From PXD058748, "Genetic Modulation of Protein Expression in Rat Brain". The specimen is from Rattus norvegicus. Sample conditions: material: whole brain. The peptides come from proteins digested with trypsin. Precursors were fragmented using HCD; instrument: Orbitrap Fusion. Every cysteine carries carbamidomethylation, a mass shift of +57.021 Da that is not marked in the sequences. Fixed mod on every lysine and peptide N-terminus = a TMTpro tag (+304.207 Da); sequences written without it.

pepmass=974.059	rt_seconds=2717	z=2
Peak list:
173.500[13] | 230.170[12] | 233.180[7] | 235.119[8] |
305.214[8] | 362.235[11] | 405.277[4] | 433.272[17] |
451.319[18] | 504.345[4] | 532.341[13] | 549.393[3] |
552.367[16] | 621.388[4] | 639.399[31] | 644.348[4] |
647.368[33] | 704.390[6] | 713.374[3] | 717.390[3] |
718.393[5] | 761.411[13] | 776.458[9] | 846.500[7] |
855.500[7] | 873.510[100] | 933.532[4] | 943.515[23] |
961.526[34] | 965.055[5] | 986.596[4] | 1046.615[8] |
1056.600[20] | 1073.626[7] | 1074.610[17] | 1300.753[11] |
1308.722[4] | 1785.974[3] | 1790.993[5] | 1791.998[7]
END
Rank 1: GAVDGGLSIPHSTK
Reliability: very strong
Source protein: Large ribosomal subunit protein uL18 (Rpl5, P09895)
Neutral mass: 1946.103 Da
Labelled peaks:
- 235.12: int PH
- 305.21: intact tag
- 362.24: b1
- 405.28: a2
- 433.27: b2
- 451.32: y1
- 504.35: a3
- 532.34: b3
- 552.37: y2
- 621.39: y3-H2O
- 639.40: y3
- 647.37: b4
- 704.39: b5
- 761.41: b6
- 776.46: y4
- 855.50: y5-H2O
- 873.51: y5
- 933.53: a8
- 943.52: b8-H2O
- 961.53: b8
- 965.06: prec-H2O^2
- 986.60: y6
- 1046.62: a9
- 1056.60: b9-H2O
- 1073.63: y7
- 1074.61: b9
- 1300.75: y10
- 1308.72: b11